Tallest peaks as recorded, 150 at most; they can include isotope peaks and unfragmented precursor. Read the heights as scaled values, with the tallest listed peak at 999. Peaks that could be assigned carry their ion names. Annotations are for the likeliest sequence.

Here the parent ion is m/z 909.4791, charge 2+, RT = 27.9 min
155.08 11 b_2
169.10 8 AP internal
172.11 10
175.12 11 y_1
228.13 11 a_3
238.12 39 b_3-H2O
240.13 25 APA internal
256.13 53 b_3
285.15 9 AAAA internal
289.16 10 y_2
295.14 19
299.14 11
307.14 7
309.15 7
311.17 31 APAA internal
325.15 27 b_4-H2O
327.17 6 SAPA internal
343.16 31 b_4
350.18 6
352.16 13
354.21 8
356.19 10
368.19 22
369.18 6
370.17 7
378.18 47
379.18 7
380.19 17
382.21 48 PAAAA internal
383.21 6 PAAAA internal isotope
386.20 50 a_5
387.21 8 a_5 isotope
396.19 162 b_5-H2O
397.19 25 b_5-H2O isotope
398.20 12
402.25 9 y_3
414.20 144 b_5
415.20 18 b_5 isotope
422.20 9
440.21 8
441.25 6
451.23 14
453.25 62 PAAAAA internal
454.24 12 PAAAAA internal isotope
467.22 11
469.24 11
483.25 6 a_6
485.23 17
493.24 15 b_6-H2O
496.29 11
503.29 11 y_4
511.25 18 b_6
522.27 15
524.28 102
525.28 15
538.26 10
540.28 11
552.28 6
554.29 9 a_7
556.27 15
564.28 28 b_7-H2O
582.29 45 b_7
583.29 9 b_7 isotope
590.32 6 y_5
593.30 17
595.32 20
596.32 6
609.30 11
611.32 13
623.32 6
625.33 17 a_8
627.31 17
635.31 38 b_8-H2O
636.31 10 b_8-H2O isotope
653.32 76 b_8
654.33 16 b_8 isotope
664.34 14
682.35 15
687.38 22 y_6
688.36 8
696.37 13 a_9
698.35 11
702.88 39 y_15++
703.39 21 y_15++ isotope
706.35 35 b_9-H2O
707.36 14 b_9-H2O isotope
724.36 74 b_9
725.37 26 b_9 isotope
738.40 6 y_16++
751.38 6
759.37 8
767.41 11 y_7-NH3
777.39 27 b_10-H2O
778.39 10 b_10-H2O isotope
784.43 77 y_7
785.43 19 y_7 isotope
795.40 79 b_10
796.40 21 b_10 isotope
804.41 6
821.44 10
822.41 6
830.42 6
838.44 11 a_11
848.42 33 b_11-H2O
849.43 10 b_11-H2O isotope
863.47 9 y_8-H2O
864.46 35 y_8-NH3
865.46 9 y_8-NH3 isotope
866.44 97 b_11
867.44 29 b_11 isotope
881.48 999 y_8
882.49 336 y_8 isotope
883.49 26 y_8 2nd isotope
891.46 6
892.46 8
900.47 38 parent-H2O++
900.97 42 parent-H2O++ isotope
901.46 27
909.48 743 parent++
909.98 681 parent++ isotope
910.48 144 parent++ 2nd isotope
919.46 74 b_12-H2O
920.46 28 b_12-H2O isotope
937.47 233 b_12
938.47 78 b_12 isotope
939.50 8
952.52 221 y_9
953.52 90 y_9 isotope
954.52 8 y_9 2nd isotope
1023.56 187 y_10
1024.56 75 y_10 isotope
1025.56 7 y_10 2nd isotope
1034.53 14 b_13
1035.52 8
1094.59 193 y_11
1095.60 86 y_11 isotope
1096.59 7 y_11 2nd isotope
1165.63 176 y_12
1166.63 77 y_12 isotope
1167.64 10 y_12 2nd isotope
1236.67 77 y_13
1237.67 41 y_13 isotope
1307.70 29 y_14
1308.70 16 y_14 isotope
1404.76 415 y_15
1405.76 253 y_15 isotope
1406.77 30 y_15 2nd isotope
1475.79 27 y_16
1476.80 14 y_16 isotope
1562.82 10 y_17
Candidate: PGTSAPAAAAAAPPPSTLNR
Estimated probability: 0.99
Mods: none; Chemical formula: C78H128N24O26; Calculated monoisotopic mass: 1816.9432 Da; Precursor error: +0.3 ppm; Share of listed intensity explained: 91%; Backbone bonds with an ion: 18 of 19; Measured neutral mass: 1816.944 Da; Residues the ladder does not order: P1-G2

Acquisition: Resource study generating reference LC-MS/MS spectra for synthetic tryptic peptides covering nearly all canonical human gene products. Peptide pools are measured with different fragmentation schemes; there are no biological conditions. Experimental condition: run type: standard. The fragments were produced by HCD. The sample consists of synthetic peptides.